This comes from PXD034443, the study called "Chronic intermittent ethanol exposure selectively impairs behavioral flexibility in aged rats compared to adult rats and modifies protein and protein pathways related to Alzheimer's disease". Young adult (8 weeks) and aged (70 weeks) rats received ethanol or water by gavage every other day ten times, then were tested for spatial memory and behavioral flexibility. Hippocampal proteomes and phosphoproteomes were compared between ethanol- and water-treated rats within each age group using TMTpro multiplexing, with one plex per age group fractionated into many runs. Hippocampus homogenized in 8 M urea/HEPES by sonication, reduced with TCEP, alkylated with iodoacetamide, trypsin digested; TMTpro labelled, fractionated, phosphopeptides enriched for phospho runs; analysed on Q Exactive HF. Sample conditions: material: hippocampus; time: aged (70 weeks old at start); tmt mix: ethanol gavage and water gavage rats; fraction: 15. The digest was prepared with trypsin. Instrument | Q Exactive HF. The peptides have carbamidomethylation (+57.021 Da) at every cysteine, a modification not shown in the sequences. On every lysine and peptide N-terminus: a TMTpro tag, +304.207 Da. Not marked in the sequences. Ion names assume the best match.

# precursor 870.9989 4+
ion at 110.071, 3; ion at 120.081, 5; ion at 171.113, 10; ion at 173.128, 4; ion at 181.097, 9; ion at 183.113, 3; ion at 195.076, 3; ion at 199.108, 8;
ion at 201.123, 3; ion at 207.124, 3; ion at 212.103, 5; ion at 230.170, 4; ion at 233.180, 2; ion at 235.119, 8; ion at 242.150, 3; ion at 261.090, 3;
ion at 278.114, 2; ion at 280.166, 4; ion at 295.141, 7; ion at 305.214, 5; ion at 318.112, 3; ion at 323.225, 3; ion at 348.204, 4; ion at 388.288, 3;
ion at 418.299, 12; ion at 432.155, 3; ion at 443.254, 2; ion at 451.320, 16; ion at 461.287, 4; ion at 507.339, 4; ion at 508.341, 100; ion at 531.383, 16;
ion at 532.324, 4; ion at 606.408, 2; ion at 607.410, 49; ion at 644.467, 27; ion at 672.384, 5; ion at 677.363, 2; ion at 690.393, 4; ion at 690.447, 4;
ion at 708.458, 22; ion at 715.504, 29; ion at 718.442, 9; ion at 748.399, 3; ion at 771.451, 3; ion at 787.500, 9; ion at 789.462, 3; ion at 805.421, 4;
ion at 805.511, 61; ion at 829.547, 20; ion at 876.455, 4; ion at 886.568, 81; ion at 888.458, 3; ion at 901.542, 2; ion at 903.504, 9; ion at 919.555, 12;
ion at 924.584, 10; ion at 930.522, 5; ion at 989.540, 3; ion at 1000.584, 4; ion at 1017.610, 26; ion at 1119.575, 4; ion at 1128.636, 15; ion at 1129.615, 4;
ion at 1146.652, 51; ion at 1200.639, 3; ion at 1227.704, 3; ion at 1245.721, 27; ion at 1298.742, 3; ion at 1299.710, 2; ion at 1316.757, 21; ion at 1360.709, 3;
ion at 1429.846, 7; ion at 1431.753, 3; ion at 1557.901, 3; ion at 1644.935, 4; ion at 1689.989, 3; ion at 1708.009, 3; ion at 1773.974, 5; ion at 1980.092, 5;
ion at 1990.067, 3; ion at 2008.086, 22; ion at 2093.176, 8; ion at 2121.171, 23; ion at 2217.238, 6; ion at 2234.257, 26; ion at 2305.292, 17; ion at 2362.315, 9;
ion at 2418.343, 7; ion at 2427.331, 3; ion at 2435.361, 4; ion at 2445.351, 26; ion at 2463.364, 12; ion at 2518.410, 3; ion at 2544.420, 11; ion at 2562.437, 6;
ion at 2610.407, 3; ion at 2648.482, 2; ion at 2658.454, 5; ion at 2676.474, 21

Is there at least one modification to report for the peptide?
Negative.

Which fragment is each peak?
y1 = 451.320; y2 = 508.341; y3 = 607.410; y4 = 708.458; y5 = 805.511; y6 = 919.555; y14 = 1708.009; b1 = 418.299; b2 = 531.383; b3 = 644.467; b4 = 715.504; b5 = 829.547; b6 = 886.568; b7 = 1017.610; b8 = 1146.652; b9 = 1245.721; b10 = 1316.757; b11 = 1429.846; b12 = 1557.901; b13 = 1644.935; b14 = 1773.974; b16 = 2008.086; b17 = 2121.171; b18 = 2234.257; b19 = 2305.292; b20 = 2362.315; b21 = 2463.364; b22 = 2562.437; b23 = 2676.474; y4-H2O = 690.447; y5-H2O = 787.500; y6-H2O = 901.542; y14-H2O = 1689.989; b7-NH3 = 1000.584; b8-H2O = 1128.636; b9-H2O = 1227.704; b10-H2O = 1298.742; b16-H2O = 1990.067; b18-NH3 = 2217.238; b21-H2O = 2445.351; b22-H2O = 2544.420; b23-H2O = 2658.454; a16 = 1980.092; a17 = 2093.176; a21 = 2435.361; a23 = 2648.482; int(VA) = 171.113; int(TV-CO) = 173.128; int(PT-H2O) = 181.097; int(TV-H2O) = 183.113; int(PT) = 199.108; int(TV) = 201.123; int(PH-CO) = 207.124; int(NP) = 212.103; int(PH) = 235.119; int(LQ) = 242.150; int(ME) = 261.090; int(GME) = 318.112; int(PHL) = 348.204; int(NGME) = 432.155; int(PHLL) = 461.287; int(PHLLA) = 532.324; immonium H = 110.071; whole tag = 305.214

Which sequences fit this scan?
- LLLANGMEVALQSEPHLLAGTVNPTVGK [99%]

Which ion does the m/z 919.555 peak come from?
The peak at m/z 919.555 is the ion y6, which here means the last 6 residues (NPTVGK), charge 1+.

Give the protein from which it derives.
Teneurin transmembrane protein 4 (Tenm4, A0ABK0LJN5), residues 1865 to 1892.

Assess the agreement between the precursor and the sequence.
The error is -0.2 ppm relative to the theoretical m/z of 870.9991.